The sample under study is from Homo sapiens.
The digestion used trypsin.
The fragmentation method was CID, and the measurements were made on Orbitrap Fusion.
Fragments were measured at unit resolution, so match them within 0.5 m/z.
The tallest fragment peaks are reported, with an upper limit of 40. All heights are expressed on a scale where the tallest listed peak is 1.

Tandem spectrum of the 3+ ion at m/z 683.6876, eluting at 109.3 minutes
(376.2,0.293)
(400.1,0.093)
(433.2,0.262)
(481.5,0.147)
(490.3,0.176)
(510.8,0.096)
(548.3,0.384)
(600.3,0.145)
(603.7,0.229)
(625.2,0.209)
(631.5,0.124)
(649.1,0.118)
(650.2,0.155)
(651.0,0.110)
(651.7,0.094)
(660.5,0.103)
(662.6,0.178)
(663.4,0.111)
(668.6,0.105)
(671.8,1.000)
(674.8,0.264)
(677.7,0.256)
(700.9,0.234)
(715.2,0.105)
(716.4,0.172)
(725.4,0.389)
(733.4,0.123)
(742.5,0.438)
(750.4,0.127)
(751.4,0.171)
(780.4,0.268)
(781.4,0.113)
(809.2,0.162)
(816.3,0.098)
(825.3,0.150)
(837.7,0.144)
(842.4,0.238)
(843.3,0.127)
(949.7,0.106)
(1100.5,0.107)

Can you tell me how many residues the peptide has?
17 residues.

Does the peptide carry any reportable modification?
Reportable modification: yes; a TMT 6/10/11-plex tag on K17.

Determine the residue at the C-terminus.
Lysine, symbol K.

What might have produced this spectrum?
  SALQSINEWAAQTTDGK(+229.16) (confidence 0.99)

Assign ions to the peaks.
{"y1 +K(+229.16)": 376.2, "y2 +G": 433.2, "y3 +D": 548.3, "y5 +TT": 750.4, "y8^2 +AAQ": 510.8, "y9^2 +W": 603.7, "y11^2 +NE": 725.4, "b4": 400.1, "b6 +SI": 600.3, "b10": 1100.5, "b12^2 +AQ": 650.2, "b13^2 +T": 700.9, "b14^2 +T": 751.4, "b15^2 +D": 809.2, "b16^2 +G": 837.7, "y5-17": 733.4, "y11-18^2": 716.4, "b14-18^2": 742.5, "y13^2 or b8-18": 825.3, "parent-18^3": 677.7}

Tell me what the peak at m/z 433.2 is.
Peak at m/z 433.2, assigned y2: the last 2 residues (GK), charge 1+.

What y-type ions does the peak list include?
y1, y2, y3, y5, y8, y9 and y11.

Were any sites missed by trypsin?
Missed sites: 0.